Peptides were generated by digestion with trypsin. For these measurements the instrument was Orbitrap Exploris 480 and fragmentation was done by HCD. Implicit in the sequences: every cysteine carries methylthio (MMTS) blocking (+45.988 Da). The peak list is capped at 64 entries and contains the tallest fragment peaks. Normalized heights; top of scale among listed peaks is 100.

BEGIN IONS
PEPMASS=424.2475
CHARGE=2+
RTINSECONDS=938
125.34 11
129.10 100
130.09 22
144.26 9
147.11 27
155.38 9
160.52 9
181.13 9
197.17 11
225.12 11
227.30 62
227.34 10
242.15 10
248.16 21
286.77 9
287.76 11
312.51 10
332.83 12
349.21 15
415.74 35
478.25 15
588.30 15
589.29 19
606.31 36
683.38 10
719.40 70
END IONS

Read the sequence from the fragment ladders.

Taking the precursor at m/z 424.2475 with its charge of 2+, we get a neutral mass of 846.480 Da.

Reading from the C-terminal end, the y series starts at water plus a proton (19.018):
y1 147.11: +128.09 = K
y2 248.16: +101.05 = T
y3 349.21: +101.05 = T
y4 478.25: +129.04 = E
y5 606.31: +128.06 = Q
y6 719.40: +113.09 = L/I
Interval from the last y ion to the full peptide (MH+): 128.09 = K

Calculated mass 846.481 Da; matched peptide KLQETTK. Note that the steps do not separate L from I.

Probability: 0.99
Fragment assignments: 129.10: y1-H2O; 130.09: y1-NH3; 147.11: y1; 242.15: int(LQ); 248.16: y2; 349.21: y3; 415.74: p-NH3^2; 478.25: y4; 588.30: y5-H2O; 589.29: y5-NH3; 606.31: y5; 719.40: y6